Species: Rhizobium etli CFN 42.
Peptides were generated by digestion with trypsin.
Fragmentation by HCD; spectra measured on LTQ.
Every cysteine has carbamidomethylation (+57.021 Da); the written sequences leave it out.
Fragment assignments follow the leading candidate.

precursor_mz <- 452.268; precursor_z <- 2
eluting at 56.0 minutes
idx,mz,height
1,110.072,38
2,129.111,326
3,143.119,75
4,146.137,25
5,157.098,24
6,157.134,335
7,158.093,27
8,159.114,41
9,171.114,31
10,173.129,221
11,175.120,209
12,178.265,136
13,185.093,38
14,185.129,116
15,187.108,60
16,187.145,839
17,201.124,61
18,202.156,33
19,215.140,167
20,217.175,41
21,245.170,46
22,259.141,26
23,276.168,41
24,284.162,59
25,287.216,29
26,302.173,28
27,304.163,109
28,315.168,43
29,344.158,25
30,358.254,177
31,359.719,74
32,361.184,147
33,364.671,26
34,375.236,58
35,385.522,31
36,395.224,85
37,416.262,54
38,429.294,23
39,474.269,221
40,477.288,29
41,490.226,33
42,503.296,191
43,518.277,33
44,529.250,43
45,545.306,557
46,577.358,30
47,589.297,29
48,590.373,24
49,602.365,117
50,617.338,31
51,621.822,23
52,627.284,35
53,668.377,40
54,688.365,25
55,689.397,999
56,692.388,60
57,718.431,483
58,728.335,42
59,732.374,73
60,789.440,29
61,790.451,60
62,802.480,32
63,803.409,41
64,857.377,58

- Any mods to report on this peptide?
  No reportable modification.

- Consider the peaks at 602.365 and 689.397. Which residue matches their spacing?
  The peaks are 87.032 apart, matching serine (S) with residue mass 87.032.

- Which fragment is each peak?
  175.120 [y1], 276.168 [y2], 375.236 [y3], 503.296 [y4], 602.365 [y5], 689.397 [y6], 802.480 [y7], 215.140 [b2], 302.173 [b3], 158.093 [y1-NH3], 259.141 [y2-NH3], 284.162 [b3-H2O], 187.145 [a2], 315.168 [int. SVQ]

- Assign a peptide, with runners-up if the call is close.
  TLSVQVTR
Confidence: 99%